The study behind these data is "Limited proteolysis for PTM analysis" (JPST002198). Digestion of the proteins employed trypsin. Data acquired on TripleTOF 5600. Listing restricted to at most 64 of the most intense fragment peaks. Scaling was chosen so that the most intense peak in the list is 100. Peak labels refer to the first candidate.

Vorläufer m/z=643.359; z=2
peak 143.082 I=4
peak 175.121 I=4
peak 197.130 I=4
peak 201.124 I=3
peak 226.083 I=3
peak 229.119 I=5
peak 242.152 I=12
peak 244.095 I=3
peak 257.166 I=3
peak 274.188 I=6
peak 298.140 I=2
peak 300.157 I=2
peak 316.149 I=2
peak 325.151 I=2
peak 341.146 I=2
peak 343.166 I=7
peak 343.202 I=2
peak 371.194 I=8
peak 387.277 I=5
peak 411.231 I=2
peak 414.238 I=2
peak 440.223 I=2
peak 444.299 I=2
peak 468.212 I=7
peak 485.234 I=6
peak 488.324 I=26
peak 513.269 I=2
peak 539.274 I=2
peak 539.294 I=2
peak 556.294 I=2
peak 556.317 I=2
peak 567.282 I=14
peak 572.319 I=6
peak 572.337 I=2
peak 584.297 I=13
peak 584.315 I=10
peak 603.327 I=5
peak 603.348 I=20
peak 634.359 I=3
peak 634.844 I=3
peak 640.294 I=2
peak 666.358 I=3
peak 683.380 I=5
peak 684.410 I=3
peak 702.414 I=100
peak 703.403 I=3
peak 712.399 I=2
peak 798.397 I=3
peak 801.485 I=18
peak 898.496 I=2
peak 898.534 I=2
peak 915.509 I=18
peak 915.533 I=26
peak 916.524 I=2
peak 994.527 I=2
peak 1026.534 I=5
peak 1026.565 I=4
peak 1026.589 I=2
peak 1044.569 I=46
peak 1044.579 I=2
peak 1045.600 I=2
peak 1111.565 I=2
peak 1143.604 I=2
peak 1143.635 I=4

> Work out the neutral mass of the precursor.
Neutral mass: 1284.703 Da; formula: (m/z − 1.00728) × 2.

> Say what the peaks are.
b2 = 143.082, y1 = 175.121, VE-CO internal = 201.124, EN-H2O internal = 226.083, VE internal = 229.119, b3 = 242.152, EN internal = 244.095, y2 = 274.188, VDT-H2O internal = 298.140, AVE internal = 300.157, VDT internal = 316.149, y6-NH3 2+ = 343.202, b4 = 371.194, y3 = 387.277, b5-NH3 = 468.212, b5 = 485.234, y4 = 488.324, b6-NH3 = 567.282, y10 2+ = 572.319, b6 = 584.297, y5 = 603.348, precursor-H2O 2+ = 634.359, precursor-NH3 2+ = 634.844, b7-NH3 = 666.358, b7 = 683.380, y6-H2O = 684.410, y6 = 702.414, b8 = 798.397, y7 = 801.485, y8-NH3 = 898.496, y8 = 915.533, b10-H2O = 994.527, y9-H2O = 1026.565, y9 = 1044.569, y10 = 1143.635

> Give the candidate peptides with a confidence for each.
AAVENVVDTIVR (confidence 0.99)

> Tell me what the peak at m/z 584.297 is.
The identity of the m/z 584.297 peak is b6: the first 6 residues (AAVENV), charge 1+.

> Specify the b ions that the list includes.
b2, b3, b4, b5, b6, b7 and b8.

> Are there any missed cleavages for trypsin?
Zero.